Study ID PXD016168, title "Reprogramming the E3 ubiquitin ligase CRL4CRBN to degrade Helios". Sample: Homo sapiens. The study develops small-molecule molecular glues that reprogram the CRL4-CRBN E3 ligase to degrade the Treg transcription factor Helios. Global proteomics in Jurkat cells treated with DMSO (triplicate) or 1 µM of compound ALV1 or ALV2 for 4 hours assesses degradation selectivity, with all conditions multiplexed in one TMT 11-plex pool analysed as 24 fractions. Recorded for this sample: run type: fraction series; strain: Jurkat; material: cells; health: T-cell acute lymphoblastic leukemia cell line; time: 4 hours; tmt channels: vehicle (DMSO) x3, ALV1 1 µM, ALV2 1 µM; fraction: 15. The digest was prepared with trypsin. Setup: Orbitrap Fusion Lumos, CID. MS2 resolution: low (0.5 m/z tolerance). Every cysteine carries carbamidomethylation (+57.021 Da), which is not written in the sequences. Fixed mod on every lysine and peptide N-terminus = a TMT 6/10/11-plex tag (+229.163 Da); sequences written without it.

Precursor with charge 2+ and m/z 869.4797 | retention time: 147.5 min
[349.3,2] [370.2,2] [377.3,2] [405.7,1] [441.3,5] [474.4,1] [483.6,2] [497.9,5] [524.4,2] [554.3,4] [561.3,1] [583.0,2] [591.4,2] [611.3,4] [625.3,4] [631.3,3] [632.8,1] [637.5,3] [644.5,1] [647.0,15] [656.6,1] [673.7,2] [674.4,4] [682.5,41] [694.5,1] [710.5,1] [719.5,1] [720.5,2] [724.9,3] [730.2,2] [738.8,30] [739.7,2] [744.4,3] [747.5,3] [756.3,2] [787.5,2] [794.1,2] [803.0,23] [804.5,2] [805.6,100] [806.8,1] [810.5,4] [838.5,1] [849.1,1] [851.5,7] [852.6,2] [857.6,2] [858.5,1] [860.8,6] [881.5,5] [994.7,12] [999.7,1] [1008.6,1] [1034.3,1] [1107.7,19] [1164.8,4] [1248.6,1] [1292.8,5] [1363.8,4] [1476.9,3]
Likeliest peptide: LMHQAALLGQALQD (99%)
Modifications: only the fixed ones
Chemical formula: C73[13C]4H129N20[15N]O22S
Monoisotopic mass: 1736.9446 Da
Intensity explained: 52%
Backbone bonds with an ion: 10 of 13
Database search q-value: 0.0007
Source protein: Thioredoxin reductase 1, cytoplasmic (TXNRD1, Q16881)
Organism: Homo sapiens
Specificity: one end was not made by the enzyme
Fragment ions: 497.9 b7++, 583.0 b9++, 611.3 b3, 631.3 y6, 647.0 b10++, 682.5 b11++, 738.8 b12++, 744.4 y7, 803.0 b13++, 810.5 b5, 857.6 y8, 858.5 y8 isotope, 860.8 precursor-H2O++, 881.5 b6, 994.7 b7, 1107.7 b8, 1164.8 b9, 1292.8 b10, 1363.8 b11, 1476.9 b12